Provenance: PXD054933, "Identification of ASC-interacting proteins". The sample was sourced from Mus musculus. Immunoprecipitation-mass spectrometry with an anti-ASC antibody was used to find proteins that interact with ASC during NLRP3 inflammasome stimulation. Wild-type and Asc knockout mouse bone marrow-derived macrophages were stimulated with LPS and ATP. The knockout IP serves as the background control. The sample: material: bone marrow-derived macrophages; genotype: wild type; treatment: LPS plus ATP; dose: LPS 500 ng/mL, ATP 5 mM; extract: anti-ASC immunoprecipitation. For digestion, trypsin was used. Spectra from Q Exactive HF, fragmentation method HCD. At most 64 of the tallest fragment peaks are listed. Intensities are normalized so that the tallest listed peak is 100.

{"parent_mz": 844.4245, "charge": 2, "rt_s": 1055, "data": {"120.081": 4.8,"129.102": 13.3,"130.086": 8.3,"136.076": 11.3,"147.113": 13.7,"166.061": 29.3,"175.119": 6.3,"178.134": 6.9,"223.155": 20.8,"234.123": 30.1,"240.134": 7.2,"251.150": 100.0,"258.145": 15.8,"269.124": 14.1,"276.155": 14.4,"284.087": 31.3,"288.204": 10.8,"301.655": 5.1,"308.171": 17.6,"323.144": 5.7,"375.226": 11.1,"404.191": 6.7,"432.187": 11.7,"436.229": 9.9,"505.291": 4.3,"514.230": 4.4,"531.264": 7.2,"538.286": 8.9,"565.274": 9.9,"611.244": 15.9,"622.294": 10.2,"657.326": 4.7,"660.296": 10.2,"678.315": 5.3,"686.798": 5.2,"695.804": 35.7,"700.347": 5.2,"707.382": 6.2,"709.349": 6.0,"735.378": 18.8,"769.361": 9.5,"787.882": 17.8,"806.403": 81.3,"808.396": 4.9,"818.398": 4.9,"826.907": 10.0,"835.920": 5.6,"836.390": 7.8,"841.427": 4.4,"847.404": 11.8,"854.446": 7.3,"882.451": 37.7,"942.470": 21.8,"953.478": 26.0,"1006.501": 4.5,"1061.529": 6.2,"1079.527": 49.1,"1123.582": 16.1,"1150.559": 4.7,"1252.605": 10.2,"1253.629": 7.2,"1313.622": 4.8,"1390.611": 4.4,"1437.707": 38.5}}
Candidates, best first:
  LHGQEGLFPGNYVEK (secure)
Modified residues: none
Formula: C77H114N20O23
Precursor error: -1.3 ppm
Cleavages seen: 13 of 14
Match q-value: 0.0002
Species: Mus musculus
Peak labels:
120.081: imm. F
129.102: y1-H2O
130.086: y1-NH3
136.076: imm. Y
147.113: y1
223.155: a2
251.150: b2
258.145: y2-H2O
269.124: internal PGN
276.155: y2
308.171: b3
323.144: internal HGQ
375.226: y3
432.187: internal PGNY
436.229: b4
538.286: y4
565.274: b5
622.294: b6
657.326: b12++
660.296: internal PGNYVE
707.382: a7
709.349: y6
735.378: b7
787.882: y14++
806.403: y7
835.920: parent-NH3++
854.446: a8
882.451: b8
953.478: y8
1123.582: y10
1150.559: b11
1252.605: y11
1313.622: b12
1437.707: y13